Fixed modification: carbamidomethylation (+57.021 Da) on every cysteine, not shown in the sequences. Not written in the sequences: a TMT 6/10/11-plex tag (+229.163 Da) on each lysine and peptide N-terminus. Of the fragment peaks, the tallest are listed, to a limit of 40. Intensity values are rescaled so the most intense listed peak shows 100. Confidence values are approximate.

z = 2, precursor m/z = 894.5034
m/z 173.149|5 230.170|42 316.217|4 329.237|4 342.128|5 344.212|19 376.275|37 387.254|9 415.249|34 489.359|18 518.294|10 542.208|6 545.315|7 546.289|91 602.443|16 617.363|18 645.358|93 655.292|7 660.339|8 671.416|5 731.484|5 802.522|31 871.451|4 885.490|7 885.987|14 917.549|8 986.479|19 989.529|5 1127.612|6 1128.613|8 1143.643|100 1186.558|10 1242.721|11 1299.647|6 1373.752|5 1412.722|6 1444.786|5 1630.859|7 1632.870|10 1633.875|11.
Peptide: NAMVPEDAELLK - 0.99
Calculated monoisotopic mass: 1786.9905 Da
Matched intensity: 90%
Bonds covered: 10 of 11
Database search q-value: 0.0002
Peak labels:
mz,ion
1143.643,y(8)
645.358,b(4)
546.289,b(3)
230.170,tag ion
376.275,y(1)
415.249,b(2)
802.522,y(5)
986.479,b(7)
344.212,b(1)
617.363,a(4)
489.359,y(2)
602.443,y(3)
885.987,p-NH3²⁺
1242.721,y(9)
518.294,a(3)
1186.558,b(9)
387.254,a(2)
917.549,y(6)
655.292,int PEDAEL
885.490,p-H2O²⁺
542.208,int PEDAE
1299.647,b(10)
1412.722,b(11)
1373.752,y(10)
1444.786,y(11)
731.484,y(4)
342.128,int PED
871.451,b(6)
316.217,a(1)

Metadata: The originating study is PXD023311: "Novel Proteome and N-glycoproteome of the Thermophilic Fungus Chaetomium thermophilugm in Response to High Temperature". The sample was taken from Thermochaetoides thermophila. Recorded for this sample: strain: CGMCC 3.17990; material: mycelium; medium: CCM medium; time: 3 days growth; temperature: 30, 50 and 55 °C mixed in one TMT set; fraction: 10. Proteins were subjected to digestion with trypsin. How were the spectra acquired? On Q Exactive Plus, using HCD.